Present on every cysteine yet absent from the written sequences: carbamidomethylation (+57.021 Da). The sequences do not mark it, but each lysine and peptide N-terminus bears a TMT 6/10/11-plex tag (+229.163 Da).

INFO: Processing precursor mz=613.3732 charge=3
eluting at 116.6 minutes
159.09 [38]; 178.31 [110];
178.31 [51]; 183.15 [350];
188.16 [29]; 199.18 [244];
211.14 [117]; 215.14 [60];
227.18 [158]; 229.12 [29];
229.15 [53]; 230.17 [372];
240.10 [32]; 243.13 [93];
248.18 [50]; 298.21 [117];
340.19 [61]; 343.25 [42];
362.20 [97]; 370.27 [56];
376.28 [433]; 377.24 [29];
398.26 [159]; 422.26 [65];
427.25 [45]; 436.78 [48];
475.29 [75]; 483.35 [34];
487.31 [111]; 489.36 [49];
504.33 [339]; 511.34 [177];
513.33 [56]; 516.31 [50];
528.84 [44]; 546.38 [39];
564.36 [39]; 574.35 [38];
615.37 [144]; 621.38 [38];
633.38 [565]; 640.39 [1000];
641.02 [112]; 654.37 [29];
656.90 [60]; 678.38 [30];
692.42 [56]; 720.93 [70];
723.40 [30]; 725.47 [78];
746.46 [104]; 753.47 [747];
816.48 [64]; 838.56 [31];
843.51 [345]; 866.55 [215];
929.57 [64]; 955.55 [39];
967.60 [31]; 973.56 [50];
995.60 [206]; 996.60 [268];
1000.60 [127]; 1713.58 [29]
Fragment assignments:
* 183.15 = internal PI-CO
* 199.18 = internal LL-CO
* 211.14 = internal PI
* 215.14 = internal LE-CO
* 227.18 = internal LL
* 230.17 = tag ion
* 243.13 = internal LE
* 340.19 = internal LEP
* 370.27 = a2
* 376.28 = y1
* 398.26 = b2
* 422.26 = y5 2+
* 427.25 = internal ALEL
* 483.35 = a3
* 487.31 = y2-NH3
* 504.33 = y2
* 511.34 = b3
* 615.37 = y3-H2O
* 633.38 = y3
* 640.39 = b4
* 720.93 = y10 2+
* 725.47 = a5
* 746.46 = y4
* 753.47 = b5
* 838.56 = a6
* 843.51 = y5
* 866.55 = b6
* 967.60 = a7
* 995.60 = b7
Proposed sequence: PALELLEPIEQK (99%)
Modifications: only the fixed ones
Molecular formula: C79[13C]8H146N16[15N]2O24
Precursor error: +0.6 ppm
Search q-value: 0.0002
Protein: Rab GDP dissociation inhibitor beta (Gdi2, Q61598)
Organism: Mus musculus
Precursor neutral mass: 1837.098 Da
Stretches of unproven order: P1-A2

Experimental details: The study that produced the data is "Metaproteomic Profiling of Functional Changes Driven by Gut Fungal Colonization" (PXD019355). The sample derives from Mus musculus. Experimental condition: material: jejunal tissue. enzyme=trypsin. Which instrument and fragmentation? Orbitrap Fusion Lumos and HCD.